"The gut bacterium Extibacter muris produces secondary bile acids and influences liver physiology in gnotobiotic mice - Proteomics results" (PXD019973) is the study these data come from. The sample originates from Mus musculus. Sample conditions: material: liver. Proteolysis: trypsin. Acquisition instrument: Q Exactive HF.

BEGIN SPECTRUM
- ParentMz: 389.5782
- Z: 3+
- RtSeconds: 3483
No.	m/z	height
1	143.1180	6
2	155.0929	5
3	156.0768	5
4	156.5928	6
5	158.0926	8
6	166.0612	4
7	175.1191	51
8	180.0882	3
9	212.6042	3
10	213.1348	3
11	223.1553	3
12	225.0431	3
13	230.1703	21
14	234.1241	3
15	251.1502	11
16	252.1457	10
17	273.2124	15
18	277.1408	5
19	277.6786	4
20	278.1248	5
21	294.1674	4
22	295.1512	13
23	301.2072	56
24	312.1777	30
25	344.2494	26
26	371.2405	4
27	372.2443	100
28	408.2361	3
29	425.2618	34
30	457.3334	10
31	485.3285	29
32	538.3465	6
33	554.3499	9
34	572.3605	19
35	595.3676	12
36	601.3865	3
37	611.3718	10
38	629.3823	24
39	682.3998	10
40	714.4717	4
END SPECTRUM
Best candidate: [+229.1629]-AALSGLLHR [99%]
Molecular formula: C49[13C]4H92N15[15N]O13
Backbone bonds with an ion: 8 of 8
From protein: Trifunctional enzyme subunit beta, mitochondrial (Hadhb, Q99JY0)
Location: 83-91
Measured neutral mass: 1165.713 Da
Order taken from the database: none
Peaks accounted for: y2²⁺ = 156.5928, y1-NH3 = 158.0926, y1 = 175.1191, y3²⁺ = 213.1348, LH-CO internal = 223.1553, tag ion = 230.1703, LH internal = 251.1502, a1 = 273.2124, y2-H2O = 294.1674, y2-NH3 = 295.1512, b1 = 301.2072, y2 = 312.1777, a2 = 344.2494, b2 = 372.2443, y3-NH3 = 408.2361, y3 = 425.2618, a3 = 457.3334, b3 = 485.3285, y4 = 538.3465, b4-H2O = 554.3499, b4 = 572.3605, y5 = 595.3676, a5 = 601.3865, b5-H2O = 611.3718, b5 = 629.3823, y6 = 682.3998